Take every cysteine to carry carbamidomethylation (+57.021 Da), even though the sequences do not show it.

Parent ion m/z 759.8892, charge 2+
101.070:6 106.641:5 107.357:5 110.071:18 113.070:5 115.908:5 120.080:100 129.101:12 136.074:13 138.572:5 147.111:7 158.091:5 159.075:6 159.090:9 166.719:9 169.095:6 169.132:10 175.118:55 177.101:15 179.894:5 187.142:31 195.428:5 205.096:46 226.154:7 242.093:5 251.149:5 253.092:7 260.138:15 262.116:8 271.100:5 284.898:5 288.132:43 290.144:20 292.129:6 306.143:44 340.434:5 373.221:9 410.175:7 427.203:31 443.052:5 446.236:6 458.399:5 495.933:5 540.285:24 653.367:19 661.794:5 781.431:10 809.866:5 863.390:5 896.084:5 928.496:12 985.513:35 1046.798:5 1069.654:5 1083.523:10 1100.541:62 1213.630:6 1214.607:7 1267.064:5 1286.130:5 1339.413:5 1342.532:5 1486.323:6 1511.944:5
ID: FGTLN(deam)GFQILHDR, 99%
Formula: C69H103N19O20
Precursor error: +0.8 ppm
Explained intensity: 68%
Bonds covered: 11 of 12
Observed mass: 1517.764 Da
Stretches of unproven order: F1-G2
Assignments:
y1 175.118
y2 290.144
y3 427.203
y4 540.285
y5 653.367
y6 781.431
y7 928.496
y8 985.513
y9 1100.541
y10 1213.630
b2 205.096
b3 306.143
y1-NH3 158.091
y3-NH3 410.175
y9-NH3 1083.523
b3-H2O 288.132
a2 177.101
int(GT) 159.075
int(LH) 251.149
int(HD) 253.092
int(GFQI) 446.236
imm. Q 101.070
imm. H 110.071
imm. F 120.080

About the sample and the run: Organism(s): Homo sapiens. The sample: clinical group: histologically normal; time: adult; material: platelets; extract: basic reversed-phase peptide fractionation; method: basic reversed-phase fractionation, LTQ Orbitrap Velos; fraction: 17. The proteins underwent trypsin digestion. Ions fragmented via HCD.